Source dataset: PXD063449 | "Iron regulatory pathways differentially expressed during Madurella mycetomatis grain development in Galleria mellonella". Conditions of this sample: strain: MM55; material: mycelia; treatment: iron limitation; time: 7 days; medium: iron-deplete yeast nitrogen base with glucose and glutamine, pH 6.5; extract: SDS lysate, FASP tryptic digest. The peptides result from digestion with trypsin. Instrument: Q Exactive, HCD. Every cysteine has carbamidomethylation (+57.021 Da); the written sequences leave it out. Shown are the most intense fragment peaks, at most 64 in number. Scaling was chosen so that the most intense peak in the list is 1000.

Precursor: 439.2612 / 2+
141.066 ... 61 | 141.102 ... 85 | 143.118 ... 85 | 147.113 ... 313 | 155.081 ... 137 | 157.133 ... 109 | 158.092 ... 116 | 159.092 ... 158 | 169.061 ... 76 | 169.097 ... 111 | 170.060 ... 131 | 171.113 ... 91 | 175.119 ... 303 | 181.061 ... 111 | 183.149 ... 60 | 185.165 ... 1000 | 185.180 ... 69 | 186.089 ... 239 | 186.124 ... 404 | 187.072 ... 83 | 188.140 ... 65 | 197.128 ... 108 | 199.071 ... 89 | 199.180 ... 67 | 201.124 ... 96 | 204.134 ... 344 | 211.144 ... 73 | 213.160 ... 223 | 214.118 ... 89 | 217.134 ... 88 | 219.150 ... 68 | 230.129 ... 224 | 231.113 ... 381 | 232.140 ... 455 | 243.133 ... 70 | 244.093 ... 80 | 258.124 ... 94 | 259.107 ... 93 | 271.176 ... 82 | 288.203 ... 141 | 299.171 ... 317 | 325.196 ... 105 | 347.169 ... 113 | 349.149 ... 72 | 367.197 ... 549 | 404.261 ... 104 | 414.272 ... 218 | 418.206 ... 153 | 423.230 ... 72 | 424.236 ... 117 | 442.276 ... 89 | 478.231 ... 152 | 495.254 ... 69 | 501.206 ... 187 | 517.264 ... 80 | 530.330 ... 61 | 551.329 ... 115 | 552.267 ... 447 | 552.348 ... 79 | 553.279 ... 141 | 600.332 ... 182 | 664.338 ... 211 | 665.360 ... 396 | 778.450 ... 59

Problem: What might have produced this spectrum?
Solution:
  VIIGQYGK	secure, 99%

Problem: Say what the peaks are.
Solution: 147.113: y1, 204.134: y2, 367.197: y3, 495.254: y4, 665.360: y6, 778.450: y7, 213.160: b2, 186.124: y2-H2O, 478.231: y4-NH3, 185.165: a2, 299.171: int(IGQ), 349.149: int(GQY)

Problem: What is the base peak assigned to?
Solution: Assignment for m/z 185.165: a2, i.e. the first 2 residues (VI), charge 1+, minus CO.

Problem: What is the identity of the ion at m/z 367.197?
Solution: m/z 367.197 corresponds to y3, i.e. the last 3 residues (YGK), charge 1+.

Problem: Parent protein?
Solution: Glucose-6-phosphate 1-dehydrogenase (MMYC01_200563, A0A175WGN5), residues 289 to 296.

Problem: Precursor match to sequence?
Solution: The error is +1.1 ppm relative to the theoretical m/z of 439.2607.